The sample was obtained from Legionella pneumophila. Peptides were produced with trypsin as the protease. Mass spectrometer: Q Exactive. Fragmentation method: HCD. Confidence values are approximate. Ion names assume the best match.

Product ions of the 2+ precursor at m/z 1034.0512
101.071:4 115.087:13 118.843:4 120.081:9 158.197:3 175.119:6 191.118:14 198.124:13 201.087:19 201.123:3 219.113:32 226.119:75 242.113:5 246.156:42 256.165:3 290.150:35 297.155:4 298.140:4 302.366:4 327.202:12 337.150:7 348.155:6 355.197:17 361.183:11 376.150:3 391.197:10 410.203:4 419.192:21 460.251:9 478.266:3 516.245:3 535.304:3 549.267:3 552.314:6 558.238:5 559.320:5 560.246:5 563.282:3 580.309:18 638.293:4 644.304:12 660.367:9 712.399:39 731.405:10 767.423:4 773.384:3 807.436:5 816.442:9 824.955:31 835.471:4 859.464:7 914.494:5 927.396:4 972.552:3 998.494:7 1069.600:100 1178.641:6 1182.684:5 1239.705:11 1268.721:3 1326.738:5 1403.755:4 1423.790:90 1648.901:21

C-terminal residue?
Arginine (R)

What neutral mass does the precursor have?
First m/z − 1.00728, then × 2: 2066.088 Da.

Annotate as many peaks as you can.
[(175.119, "y1"), (246.156, "y2"), (361.183, "y3"), (460.251, "y4"), (559.320, "y5"), (660.367, "y6"), (731.405, "y7"), (859.464, "y8"), (972.552, "y9"), (1069.600, "y10"), (535.304, "y10^2"), (1182.684, "y11"), (1239.705, "y12"), (1326.738, "y13"), (1423.790, "y14"), (712.399, "y14^2"), (1648.901, "y16"), (824.955, "y16^2"), (219.113, "b2"), (290.150, "b3"), (419.192, "b4"), (516.245, "b5"), (644.304, "b6"), (998.494, "b10"), (767.423, "y15-H2O^2"), (816.442, "y16-NH3^2"), (191.118, "a2"), (391.197, "a4"), (198.124, "int PQ-CO"), (201.087, "int AE"), (201.123, "int TV"), (226.119, "int PQ"), (242.113, "int PSG"), (298.140, "int AEP"), (348.155, "int FAE"), (355.197, "int PSGL"), (410.203, "int PQPS"), (580.309, "int PQPSGL"), (101.071, "immonium Q"), (120.081, "immonium F")]

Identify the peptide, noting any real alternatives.
#1 AFAEPQPSGLPLQATVVDAR | almost certain, 99%

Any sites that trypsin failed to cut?
None present.